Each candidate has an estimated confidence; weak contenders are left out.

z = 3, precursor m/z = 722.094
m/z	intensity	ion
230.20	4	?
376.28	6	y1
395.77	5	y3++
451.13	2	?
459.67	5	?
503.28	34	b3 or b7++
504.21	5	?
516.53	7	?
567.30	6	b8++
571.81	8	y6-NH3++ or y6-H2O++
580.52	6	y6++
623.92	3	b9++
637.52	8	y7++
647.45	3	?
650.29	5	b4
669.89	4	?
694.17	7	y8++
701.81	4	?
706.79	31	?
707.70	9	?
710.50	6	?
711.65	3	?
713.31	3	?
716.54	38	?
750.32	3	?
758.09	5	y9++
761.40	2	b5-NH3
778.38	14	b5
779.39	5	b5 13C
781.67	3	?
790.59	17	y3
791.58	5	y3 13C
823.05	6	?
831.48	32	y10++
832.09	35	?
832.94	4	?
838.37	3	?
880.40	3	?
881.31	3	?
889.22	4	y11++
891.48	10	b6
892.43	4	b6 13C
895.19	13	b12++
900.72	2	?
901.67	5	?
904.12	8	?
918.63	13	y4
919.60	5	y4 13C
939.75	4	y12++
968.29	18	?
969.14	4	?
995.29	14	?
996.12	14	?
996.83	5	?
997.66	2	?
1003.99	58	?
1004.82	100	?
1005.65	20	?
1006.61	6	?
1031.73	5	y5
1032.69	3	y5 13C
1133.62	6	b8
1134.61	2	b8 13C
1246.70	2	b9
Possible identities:
#1 [TMT6plex]-GTDFQLNQLQGK[TMT6plex]K[TMT6plex]	very high, 99%
Modifications: a TMT 6/10/11-plex tag on the N-terminus, a TMT 6/10/11-plex tag on K12 and a TMT 6/10/11-plex tag on K13
Molecular formula: C88[13C]12H165N22[15N]3O27
Theoretical neutral mass: 2163.2620 Da
Intensity explained: 35%
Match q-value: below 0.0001
Measured neutral mass: 2163.260 Da

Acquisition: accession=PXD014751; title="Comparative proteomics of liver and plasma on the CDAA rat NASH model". Taxonomy: Rattus norvegicus. Experimental condition: strain: Han Wistar (RjHan:WI); time: 12 weeks on diet; diet: CDAA and CSAA animals mixed in one TMT plex. Digestion: trypsin. Instrument: Orbitrap Fusion Lumos (fragmentation by CID). Low-resolution MS/MS; allow 0.5 m/z on fragment masses.